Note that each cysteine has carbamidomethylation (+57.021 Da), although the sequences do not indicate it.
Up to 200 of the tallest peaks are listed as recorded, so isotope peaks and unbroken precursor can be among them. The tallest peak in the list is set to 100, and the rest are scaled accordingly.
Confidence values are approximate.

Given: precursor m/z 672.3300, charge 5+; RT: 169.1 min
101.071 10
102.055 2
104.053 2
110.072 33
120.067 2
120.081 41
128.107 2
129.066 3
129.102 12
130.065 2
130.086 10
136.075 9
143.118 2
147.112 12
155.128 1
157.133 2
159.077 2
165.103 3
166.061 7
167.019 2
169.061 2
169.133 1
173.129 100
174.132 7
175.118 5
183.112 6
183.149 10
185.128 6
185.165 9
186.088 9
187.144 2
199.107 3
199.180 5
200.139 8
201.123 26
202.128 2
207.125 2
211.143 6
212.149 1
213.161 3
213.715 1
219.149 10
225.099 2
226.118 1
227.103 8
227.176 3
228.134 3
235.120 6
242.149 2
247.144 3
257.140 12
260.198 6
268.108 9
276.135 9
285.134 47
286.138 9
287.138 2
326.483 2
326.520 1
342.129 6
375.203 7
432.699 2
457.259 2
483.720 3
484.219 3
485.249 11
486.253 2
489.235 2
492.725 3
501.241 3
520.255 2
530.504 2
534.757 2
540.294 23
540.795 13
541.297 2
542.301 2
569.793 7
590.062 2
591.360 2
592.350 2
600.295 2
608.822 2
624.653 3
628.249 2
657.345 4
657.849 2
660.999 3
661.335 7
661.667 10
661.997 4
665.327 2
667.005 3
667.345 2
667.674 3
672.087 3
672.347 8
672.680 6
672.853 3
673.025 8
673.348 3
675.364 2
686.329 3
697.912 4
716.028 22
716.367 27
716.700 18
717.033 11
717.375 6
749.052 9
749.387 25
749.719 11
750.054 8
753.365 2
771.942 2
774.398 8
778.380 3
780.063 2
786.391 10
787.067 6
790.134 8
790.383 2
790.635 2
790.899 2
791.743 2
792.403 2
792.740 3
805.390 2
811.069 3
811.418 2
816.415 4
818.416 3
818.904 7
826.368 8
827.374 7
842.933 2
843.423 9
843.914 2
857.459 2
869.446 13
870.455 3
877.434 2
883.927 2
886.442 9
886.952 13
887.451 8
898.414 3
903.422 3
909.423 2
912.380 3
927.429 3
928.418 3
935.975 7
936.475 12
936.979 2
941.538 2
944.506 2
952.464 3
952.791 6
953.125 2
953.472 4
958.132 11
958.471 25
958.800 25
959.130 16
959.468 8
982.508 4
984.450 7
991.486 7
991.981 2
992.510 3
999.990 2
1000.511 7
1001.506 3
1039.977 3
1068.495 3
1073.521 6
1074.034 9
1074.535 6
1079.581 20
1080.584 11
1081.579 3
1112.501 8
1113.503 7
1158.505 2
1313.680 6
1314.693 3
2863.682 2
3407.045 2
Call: SLFHPEDTGQVFQ[Deamidated]VSHSFPHPLYDMSLLK
Match probability: 0.95
Elemental formula: C155H225N37O45S; Theoretical neutral mass: 3356.6176 Da; Precursor mass error: -1.2 ppm; Bond coverage: 20 of 28; Source protein: Prostate-specific antigen (KLK3, P07288); Location: 79-107; Organism: Homo sapiens; Precursor neutral mass: 3356.614 Da
Fragment annotation: 173.13: a2, 285.13: int FH, 120.08: immonium F, 110.07: immonium H, 201.12: b2, 958.47: y25+++, 749.39: y19+++, 958.80: y25+++ M+1, 540.29: y9++, 1079.58: y9, 959.13: y25+++ M+2, 869.45: y7, 540.80: y9++ M+1, 129.10: y1-H2O, 257.14: int FH-CO, 936.48: y16++ M+1, 147.11: y1, 485.25: b4, 749.72: y19+++ M+1, 1080.58: y9 M+1, 219.15: int VF-CO, 130.09: y1-NH3, 183.15: int PL-CO, 101.07: immonium Q, 136.08: immonium Y, 286.14: int FH M+1, 186.09: int GQ, 1074.03: y18++, 886.44: y15++, 774.40: y13++, 826.37: b7, 200.14: int QV-CO, 959.47: y25+++ M+3, 750.05: y19+++ M+2, 1112.50: b10, 227.10: int PE, 984.45: b9, 935.98: y16++, 375.20: int QVF, 174.13: a2 M+1, 991.49: y17-H2O++, 1113.50: b10 M+1, 827.37: b7 M+1, 1000.51: y17++, 183.11: b2-H2O, 211.14: int PL, 1313.68: y11, 260.20: y2, 235.12: int HP, 342.13: int PED, 1074.54: y18++ M+1, 199.18: int LL-CO, 657.35: y11++, 1081.58: y9 M+2, 870.46: y7 M+1, 927.43: b8, 811.07: y21+++, 492.73: b9++, 1314.69: y11 M+1, 247.14: int VF, 227.18: int LL, 199.11: int PE-CO, 483.72: b9-H2O++, 228.13: int QV, 484.22: b9-H2O++ M+1, 991.98: y17-H2O++ M+1, 909.42: b8-H2O, 936.98: y16++ M+2, 591.36: y5, 842.93: y14++, 877.43: y15-H2O++, 657.85: y11++ M+1, 159.08: int TG, 207.13: int HP-CO, 102.06: immonium E, 489.24: int PLYD, 457.26: a4, 104.05: immonium M, 608.82: y10++, 225.10: int SH, 486.25: b4 M+1, 541.30: y9++ M+2, 202.13: b2 M+1, 187.14: y3++, 212.15: int PL M+1

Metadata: The sample under study is from Homo sapiens. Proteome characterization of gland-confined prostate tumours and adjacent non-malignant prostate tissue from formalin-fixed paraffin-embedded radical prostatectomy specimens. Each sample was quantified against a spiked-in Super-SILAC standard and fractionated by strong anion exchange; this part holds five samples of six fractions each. The sample: material: prostate tissue, formalin-fixed paraffin-embedded; method: Super-SILAC spike-in standard, SAX fractionation, Q Exactive; extract: whole cell protein extract, FASP digest. Fragmentation used: HCD.